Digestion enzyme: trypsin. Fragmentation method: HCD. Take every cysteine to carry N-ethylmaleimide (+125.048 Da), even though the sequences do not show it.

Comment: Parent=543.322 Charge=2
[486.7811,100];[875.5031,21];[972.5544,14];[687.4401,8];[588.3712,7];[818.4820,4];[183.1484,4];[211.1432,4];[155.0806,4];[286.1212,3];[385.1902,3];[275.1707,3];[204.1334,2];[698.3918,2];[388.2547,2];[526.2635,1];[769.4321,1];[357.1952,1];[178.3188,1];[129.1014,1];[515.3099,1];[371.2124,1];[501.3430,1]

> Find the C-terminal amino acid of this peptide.
K, that is, lysine.

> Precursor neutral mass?
The expression (m/z − 1.00728) × 2 evaluates to 1084.629 Da.

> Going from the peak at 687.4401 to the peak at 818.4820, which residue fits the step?
Observed 131.0419, residue mass 131.0405, matched to methionine (M).

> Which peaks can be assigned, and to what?
204.1334 is y2, 275.1707 is y3, 388.2547 is y4, 501.3430 is y5, 588.3712 is y6, 687.4401 is y7, 818.4820 is y8, 875.5031 is y9, 972.5544 is y10, 486.7811 is y10^2, 211.1432 is b2, 698.3918 is b7, 129.1014 is y1-H2O, 183.1484 is a2, 155.0806 is int(PG), 286.1212 is int(PGM), 385.1902 is int(PGMV)

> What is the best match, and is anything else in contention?
IPGMVSLLAGK
Estimated confidence: 0.99
Other possibilities: none in contention

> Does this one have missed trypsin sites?
None present.

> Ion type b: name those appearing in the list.
b2 and b7.

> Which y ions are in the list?
y2, y3, y4, y5, y6, y7, y8, y9 and y10.

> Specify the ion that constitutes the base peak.
m/z 486.7811, ion y10^2, the last 10 residues (PGMVSLLAGK), charge 2+.